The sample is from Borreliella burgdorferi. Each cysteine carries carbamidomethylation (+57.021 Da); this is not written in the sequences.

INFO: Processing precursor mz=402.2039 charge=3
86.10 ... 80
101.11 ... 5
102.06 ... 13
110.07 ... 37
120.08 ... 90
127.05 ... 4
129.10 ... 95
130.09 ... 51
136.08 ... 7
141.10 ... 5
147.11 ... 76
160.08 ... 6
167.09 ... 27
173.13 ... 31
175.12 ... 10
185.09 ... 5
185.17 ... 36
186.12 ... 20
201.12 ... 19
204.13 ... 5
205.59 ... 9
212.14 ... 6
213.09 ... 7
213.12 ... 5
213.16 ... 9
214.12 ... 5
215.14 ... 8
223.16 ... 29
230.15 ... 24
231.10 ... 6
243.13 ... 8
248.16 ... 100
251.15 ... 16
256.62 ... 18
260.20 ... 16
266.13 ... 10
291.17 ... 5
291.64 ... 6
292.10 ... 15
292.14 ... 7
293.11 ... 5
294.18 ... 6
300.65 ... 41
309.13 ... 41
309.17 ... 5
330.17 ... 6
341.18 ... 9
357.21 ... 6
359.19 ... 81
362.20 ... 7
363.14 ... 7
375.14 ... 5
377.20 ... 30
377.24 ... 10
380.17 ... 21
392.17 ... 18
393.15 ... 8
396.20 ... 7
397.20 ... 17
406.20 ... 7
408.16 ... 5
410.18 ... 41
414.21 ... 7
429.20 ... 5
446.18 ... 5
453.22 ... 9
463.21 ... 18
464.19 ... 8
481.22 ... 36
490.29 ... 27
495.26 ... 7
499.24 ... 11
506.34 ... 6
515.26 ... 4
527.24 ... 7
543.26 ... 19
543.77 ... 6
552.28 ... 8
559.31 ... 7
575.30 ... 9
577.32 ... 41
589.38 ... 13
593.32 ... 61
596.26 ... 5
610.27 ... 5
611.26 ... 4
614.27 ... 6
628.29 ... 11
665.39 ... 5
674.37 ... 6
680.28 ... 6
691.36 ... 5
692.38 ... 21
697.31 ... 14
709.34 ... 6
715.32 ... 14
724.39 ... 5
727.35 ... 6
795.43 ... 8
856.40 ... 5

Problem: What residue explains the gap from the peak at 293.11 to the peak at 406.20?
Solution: The gap comes to 113.09. The residue that fits is leucine or isoleucine (L/I), residue mass 113.08.

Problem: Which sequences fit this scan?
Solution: [Acetyl]-YSLT[Phospho]KIETK
Est. probability: 90%
Lower-ranked matches: [Acetyl]-YS[Phospho]LTKIETK - 10%
The fragments leave the site open.

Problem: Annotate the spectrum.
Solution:
- immonium L/I, 86.10
- immonium K, 101.11
- immonium E, 102.06
- y1-H2O, 129.10
- y1-NH3, 130.09
- immonium Y, 136.08
- y1, 147.11
- y2-H2O, 230.15
- y2, 248.16
- b2, 293.11
- b5-H3PO4(2+), 309.17
- y3-H2O, 359.19
- y3, 377.20
- b3, 406.20
- y4, 490.29

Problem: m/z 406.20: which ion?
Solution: m/z 406.20 is due to b3, that is, the first 3 residues (YSL), charge 1+.

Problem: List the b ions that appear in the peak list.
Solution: b2 and b3.

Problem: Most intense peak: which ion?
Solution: m/z 248.16 = y2; the last 2 residues (TK), charge 1+.

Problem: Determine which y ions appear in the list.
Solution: y1, y2, y3 and y4.